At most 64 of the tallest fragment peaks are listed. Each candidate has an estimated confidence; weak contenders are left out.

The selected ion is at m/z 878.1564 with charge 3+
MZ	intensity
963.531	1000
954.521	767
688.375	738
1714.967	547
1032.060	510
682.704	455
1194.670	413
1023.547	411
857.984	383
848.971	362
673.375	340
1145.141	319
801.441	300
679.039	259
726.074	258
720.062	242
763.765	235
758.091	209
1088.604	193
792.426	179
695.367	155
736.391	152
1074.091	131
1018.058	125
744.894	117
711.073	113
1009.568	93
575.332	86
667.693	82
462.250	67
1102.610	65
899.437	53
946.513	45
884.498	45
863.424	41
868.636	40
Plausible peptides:
#1 QLEDLQIQRQHVIIPNHILVPE (90%)
Theoretical neutral mass: 2631.4497 Da; Precursor error: -0.9 ppm; Share of listed intensity explained: 62%; Bond coverage: 9 of 21; Residues the ladder does not order: Q1-H11, P15-N16, P21-E22
Assignments: b(16)++ (963.53) | b(16)-H2O++ (954.52) | b(14) (1714.97) | b(17)++ (1032.06) | b(20)++ (1194.67) | b(17)-NH3++ (1023.55) | b(14)++ (857.98) | b(14)-H2O++ (848.97) | b(19)++ (1145.14) | b(13)++ (801.44) | b(18)++ (1088.60) | b(13)-H2O++ (792.43) | b(11)++ (695.37) | b(12)-NH3++ (736.39) | b(12)++ (744.89) | PNHIL internal (575.33)

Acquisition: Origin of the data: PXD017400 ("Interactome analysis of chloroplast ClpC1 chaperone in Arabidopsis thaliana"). The sample is from Arabidopsis thaliana. In vivo substrate trapping of the chloroplast chaperone CLPC1 in Arabidopsis thaliana. Rosette leaf extracts from plants expressing STREPII-tagged CLPC1 wild type or a Walker B trap mutant were affinity purified and analysed by gel-slice LC-MS/MS to find enriched interactors. Strep-Tactin XT affinity purification, SDS-PAGE, 6 gel slices per lane, in-gel trypsin digestion, nanoLC C18 100 min gradient, Q Exactive data-dependent MS/MS. Sample conditions: material: rosette leaf, StrepTactin affinity eluate. Digestion: trypsin. The instrument in this experiment was Q Exactive.